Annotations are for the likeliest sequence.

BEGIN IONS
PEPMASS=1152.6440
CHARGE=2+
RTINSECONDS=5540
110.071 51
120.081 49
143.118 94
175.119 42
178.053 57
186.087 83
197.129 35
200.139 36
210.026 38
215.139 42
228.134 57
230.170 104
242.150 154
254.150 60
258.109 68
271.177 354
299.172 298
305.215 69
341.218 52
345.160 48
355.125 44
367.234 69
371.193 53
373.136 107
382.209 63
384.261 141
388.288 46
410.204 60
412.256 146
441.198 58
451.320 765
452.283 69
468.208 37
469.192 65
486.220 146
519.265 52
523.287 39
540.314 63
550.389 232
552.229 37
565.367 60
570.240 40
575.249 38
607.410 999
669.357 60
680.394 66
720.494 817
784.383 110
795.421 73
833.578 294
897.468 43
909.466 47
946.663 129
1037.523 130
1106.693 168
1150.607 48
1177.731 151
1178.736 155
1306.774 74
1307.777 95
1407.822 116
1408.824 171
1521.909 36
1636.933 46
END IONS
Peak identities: y1 +K[TMTpro] (451.320), y2 +V (550.389), y3 +G (607.410), y4 +L (720.494), y5 +I (833.578), y6 +L (946.663), y7 +C[Carbamidomethyl] (1106.693), y8 +A (1177.731), y9 +E (1306.774), y10 +T (1407.822), b3 +AGG (186.087), b4 +I (299.172), b5 +L (412.256), b6 +Q (540.314), b7 +E (669.357), b8 +D (784.383), b9 +I (897.468), b6-NH3 (523.287), a4 (271.177), a5 (384.261), internal IT-H2O (197.129), internal IT (215.139), internal GGI (228.134), internal LQ (242.150), internal QE (258.109), internal GGIL (341.218), internal AC[Carbamidomethyl]L (345.160), internal QED-H2O (355.125), internal LQE (371.193), internal QED (373.136), internal LQED (486.220), whole tag (305.215), y8 isotope (1178.736), y9 isotope (1307.777), y10 isotope (1408.824)
Leading candidate: AGGILQEDITEAC[Carbamidomethyl]LILGVK[TMTpro] [0.99]
Molecular formula: C95[13C]7H175N23[15N]2O32S | Calculated monoisotopic mass: 2303.2731 Da | Bond coverage: 16 of 18 | From protein: Alpha-aminoadipic semialdehyde synthase, mitochondrial (Aass, Q99K67) | Organism: Mus musculus

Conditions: Species listed for the study: Acyrthosiphon pisum and Mus musculus. The proteins underwent trypsin digestion. Fragmentation type: HCD.